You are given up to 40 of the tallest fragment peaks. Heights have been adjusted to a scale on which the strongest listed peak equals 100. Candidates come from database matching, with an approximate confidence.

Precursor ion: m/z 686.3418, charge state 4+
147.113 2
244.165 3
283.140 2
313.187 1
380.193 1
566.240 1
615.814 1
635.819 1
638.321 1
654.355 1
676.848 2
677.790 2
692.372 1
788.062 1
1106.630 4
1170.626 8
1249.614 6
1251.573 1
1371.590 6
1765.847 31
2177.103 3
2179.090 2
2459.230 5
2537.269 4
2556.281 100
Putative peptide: ADPPGQPSKVPESQEGSGQRPGQPSPK - 0.90
Modified residues: none; Molecular formula: C115H184N36O42; Monoisotopic mass: 2741.3369 Da; Mass error: +0.4 ppm; Cleavages seen: 7 of 26; Protein match: Zinc finger protein 629 (Znf629, Q6A085); Residues: 633-659; Protein's organism: Mus musculus; Precursor neutral mass: 2741.338 Da; Stretches of unproven order: A1-D2, G5-Q6, P7-V10, P11-S25
Fragment ions: 147.113: y1 +K; 244.165: y2 +P; 1765.847: y17; 2177.103: y21; 788.062: y23(3+) +GQ; 2459.230: y24 +P; 2556.281: y25 +P; 313.187: y3-18; 692.372: y7-18; 283.140: int PGQ; 380.193: int PPGQ

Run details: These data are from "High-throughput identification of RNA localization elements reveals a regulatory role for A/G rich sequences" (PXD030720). Biological source: Mus musculus. Desthiobiotinylated in vitro transcribed RNA probes on streptavidin beads incubated with differentiated CAD or N2a cell lysate; eluates TCA-precipitated, microwave-assisted trypsin digestion; nanoAcquity UPLC with Q Exactive, HCD; MaxQuant label-free. Experimental condition: material: RNA pull-down eluate from differentiated neuronal cell lysate; extract: desthiobiotinylated RNA affinity purification. Digestion was done with trypsin. Analysis was carried out on Q Exactive HF. Fragment m/z values are singly charged equivalents where a charge could be assigned, and as recorded otherwise.